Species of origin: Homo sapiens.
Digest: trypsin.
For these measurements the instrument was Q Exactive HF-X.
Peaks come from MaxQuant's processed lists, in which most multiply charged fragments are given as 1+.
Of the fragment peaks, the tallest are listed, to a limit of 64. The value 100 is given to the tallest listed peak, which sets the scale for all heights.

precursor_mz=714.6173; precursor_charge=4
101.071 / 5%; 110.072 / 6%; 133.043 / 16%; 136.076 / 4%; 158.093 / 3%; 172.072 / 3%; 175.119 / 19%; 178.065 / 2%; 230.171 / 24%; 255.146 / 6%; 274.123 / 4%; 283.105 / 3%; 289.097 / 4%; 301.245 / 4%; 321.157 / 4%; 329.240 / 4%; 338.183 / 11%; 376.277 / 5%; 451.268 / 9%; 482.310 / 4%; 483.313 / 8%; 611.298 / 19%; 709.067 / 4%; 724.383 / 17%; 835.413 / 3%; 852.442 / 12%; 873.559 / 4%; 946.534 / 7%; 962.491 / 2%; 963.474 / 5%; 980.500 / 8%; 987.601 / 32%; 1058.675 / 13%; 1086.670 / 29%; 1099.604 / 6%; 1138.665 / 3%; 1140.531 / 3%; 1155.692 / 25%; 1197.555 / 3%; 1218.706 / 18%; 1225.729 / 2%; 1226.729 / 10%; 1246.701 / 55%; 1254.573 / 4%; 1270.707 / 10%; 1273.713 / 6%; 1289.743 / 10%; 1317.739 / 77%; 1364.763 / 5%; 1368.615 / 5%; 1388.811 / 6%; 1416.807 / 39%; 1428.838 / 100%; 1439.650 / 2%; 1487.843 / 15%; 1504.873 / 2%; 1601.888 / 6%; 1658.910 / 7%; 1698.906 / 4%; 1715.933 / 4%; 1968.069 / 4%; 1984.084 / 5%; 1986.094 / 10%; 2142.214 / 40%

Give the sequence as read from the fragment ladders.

Precursor at m/z 714.6173 and 4+, hence neutral mass 2854.440 Da.

y ladder from the C-terminus, baseline water + proton = 19.018:
y1 175.119: +156.101 = R
y2 338.183: +163.064 = Y
y3 451.268: +113.085 = L/I
y4 611.298: +160.030 = C(+57.02)
y5 724.383: +113.085 = L/I
y6 852.442: +128.059 = Q
y7 980.500: +128.058 = Q
y8 1140.531: +160.031 = C(+57.02)
y9 1197.555: +57.024 = G
y10 1254.573: +57.018 = G
y11 1368.615: +114.042 = N
y12 1439.650: +71.035 = A
Mass difference, last y ion to MH+: 1415.80 = a gap that this step does not resolve

We read the b series from the N-terminus, starting from a proton (1.007):
b? 873.559: +872.552 = a gap that this step does not resolve
b? 987.601: +114.042 = N
b? 1086.670: +99.069 = V
b? 1246.701: +160.031 = C(+57.02)
b? 1317.739: +71.038 = A
b? 1416.807: +99.068 = V
b? 1487.843: +71.036 = A
b? 1601.888: +114.045 = N
b? 1658.910: +57.022 = G
b? 1715.933: +57.023 = G

Reading, N- to C-terminus: <gap 872.552>NVC(cam)AVANGGC(cam)QQLC(cam)LYR (unresolved stretches are given as masses). Leu and Ile weigh the same, so both are written L.

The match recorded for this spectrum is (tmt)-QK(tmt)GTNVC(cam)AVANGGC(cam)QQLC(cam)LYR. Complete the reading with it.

872.552 = (tmt)-QK(tmt)GT (calculated 872.549)
Peptide mass: 2854.441 Da (calculated).

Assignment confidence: 0.99
Peak identities: 101.07 is Imm-Q; 133.04 is Imm-C(cam); 136.08 is Imm-Y; 158.09 is y1-NH3+; 172.07 is int NG; 175.12 is y1+; 230.17 is cleaved tag; 274.12 is int LC(cam); 289.10 is int C(cam)Q; 321.16 is y2-NH3+; 338.18 is y2+; 451.27 is y3+; 611.30 is y4+; 724.38 is y5+; 835.41 is y6-NH3+; 852.44 is y6+; 873.56 is b4+; 963.47 is y7-NH3+; 980.50 is y7+; 987.60 is b5+; 1058.68 is a6+; 1086.67 is b6+; 1140.53 is y8+; 1197.56 is y9+; 1218.71 is a7+; 1246.70 is b7+; 1254.57 is y10+; 1289.74 is a8+; 1317.74 is b8+; 1368.62 is y11+; 1388.81 is a9+; 1416.81 is b9+; 1439.65 is y12+; 1487.84 is b10+; 1601.89 is b11+; 1658.91 is b12+; 1698.91 is b13-NH3+; 1715.93 is b13+